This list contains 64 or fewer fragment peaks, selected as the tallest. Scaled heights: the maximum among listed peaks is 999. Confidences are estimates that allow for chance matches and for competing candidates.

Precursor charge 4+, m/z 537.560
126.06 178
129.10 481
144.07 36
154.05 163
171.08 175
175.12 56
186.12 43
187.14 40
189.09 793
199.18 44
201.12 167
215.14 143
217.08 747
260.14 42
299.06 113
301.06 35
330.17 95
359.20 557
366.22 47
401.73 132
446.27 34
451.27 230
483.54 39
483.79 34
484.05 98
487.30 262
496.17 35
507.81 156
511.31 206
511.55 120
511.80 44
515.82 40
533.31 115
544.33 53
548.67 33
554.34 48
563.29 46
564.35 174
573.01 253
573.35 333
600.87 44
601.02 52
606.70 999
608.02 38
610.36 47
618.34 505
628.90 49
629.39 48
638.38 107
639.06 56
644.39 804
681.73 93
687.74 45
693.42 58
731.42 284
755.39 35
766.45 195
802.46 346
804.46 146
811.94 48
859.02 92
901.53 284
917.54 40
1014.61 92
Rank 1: SELTGKFEKLIVALMKPSR (confidence 0.99)
PTMs: none
Calculated mass: 2146.2184 Da
Source protein: Annexin A5 (ANXA5, P08758)
Location: 71-89
Species: Homo sapiens
Precursor neutral mass: 2146.211 Da
Order taken from the database: S1-E2, G5-K6, F7-K9, P17-S18
Marked peaks:
126.06 178 ?
129.10 481 ?
144.07 36 ?
154.05 163 ?
171.08 175 ?
175.12 56 y1
186.12 43 internal GK
187.14 40 internal LT-CO
189.09 793 a2
199.18 44 ?
201.12 167 ?
215.14 143 internal LT
217.08 747 b2
260.14 42 internal MK
299.06 113 ?
301.06 35 ?
330.17 95 b3
359.20 557 y3
366.22 47 y6++
401.73 132 y7++
446.27 34 ?
451.27 230 y8++
483.54 39 y17++++
483.79 34 y17++++ isotope
484.05 98 ?
487.30 262 y4
496.17 35 ?
507.81 156 y9++
511.31 206 y13+++
511.55 120 ?
511.80 44 ?
515.82 40 ?
533.31 115 precursor-NH3++++
544.33 53 ?
548.67 33 ?
554.34 48 ?
563.29 46 ?
564.35 174 y10++
573.01 253 y15+++
573.35 333 y15+++ isotope
600.87 44 ?
601.02 52 ?
606.70 999 y16+++
608.02 38 ?
610.36 47 ?
618.34 505 y5
628.90 49 ?
629.39 48 ?
638.38 107 ?
639.06 56 ?
644.39 804 y17+++
681.73 93 ?
687.74 45 ?
693.42 58 ?
731.42 284 y6
755.39 35 ?
766.45 195 y13++
802.46 346 y7
804.46 146 ?
811.94 48 ?
859.02 92 ?
901.53 284 y8
917.54 40 ?
1014.61 92 y9

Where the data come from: Sampled organism(s): Homo sapiens. Enzyme: trypsin. Fragmentation method: HCD.